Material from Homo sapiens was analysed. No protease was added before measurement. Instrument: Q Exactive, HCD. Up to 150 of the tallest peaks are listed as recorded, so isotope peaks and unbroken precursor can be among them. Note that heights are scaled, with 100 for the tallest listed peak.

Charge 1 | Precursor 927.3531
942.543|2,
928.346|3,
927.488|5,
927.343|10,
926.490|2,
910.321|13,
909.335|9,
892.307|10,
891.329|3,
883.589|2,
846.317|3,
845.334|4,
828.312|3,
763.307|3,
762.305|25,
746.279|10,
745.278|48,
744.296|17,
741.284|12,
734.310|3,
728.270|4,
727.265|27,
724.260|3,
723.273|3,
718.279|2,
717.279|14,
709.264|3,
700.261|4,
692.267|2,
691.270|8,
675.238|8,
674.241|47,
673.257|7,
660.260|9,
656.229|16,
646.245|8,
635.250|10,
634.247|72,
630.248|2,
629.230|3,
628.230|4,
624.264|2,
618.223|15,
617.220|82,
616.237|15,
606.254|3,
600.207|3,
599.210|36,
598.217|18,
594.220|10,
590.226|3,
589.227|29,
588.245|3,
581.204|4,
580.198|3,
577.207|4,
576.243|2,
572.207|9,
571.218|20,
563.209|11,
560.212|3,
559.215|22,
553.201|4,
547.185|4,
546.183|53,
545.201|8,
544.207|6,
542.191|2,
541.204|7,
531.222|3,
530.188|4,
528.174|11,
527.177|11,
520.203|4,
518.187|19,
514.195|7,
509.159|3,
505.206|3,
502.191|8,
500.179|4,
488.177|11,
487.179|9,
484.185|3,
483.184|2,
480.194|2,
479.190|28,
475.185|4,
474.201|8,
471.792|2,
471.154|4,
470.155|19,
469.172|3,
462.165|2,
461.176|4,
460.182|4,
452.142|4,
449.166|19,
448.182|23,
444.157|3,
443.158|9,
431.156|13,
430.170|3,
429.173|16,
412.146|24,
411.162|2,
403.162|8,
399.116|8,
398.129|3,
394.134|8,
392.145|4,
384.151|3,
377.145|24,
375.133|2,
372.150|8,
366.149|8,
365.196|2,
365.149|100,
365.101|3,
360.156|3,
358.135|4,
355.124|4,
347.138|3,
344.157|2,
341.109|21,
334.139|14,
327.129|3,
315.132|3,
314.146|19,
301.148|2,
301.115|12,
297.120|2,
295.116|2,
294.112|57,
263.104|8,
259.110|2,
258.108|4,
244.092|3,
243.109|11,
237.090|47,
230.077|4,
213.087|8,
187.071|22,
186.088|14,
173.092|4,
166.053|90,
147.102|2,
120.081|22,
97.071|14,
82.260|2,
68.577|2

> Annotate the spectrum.
y4 = 365.149; y1 = 166.053; b6-NH3 = 617.220; b6 = 634.247; y3 = 294.112; b5-NH3 = 546.183; b8-NH3 = 745.278; b7-NH3 = 674.241; y2 = 237.090; y5 = 479.190; b8 = 762.305; internal FDN = 377.145; internal FDNA = 448.182; F immonium = 120.081; b2 = 187.071; b4 = 449.166; internal NAGA = 314.146; b8-H2O = 744.296; b6-H2O = 616.237; b6-NH3 13C = 618.223; internal NA = 186.088; b3 = 334.139; precursor-NH3 = 910.321; b4-H2O = 431.156; y7 = 741.284; internal DNA = 301.115; b5 = 563.209; internal NAG = 243.109; y6 = 594.220; b6 13C = 635.250; b8-NH3 13C = 746.279; precursor-H2O = 909.335; b7 = 691.270; internal FD = 263.104; b5-H2O = 545.201; y4 13C = 366.149; b7-H2O = 673.257; internal DN = 230.077; internal DNAG = 358.135; y2-CH4SO = 173.092; internal EFD = 392.145; b5-NH3 13C = 547.185; y4-H2O = 347.138; a6 = 606.254; y7-H2O = 723.273; y7-NH3 = 724.260; a8 = 734.310; b8 13C = 763.307; y5-NH3 = 462.165; b7 13C = 692.267; y5 13C = 480.194; y3 13C = 295.116

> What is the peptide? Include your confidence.
GEFDNAGAM[Oxidation] (high, 99%)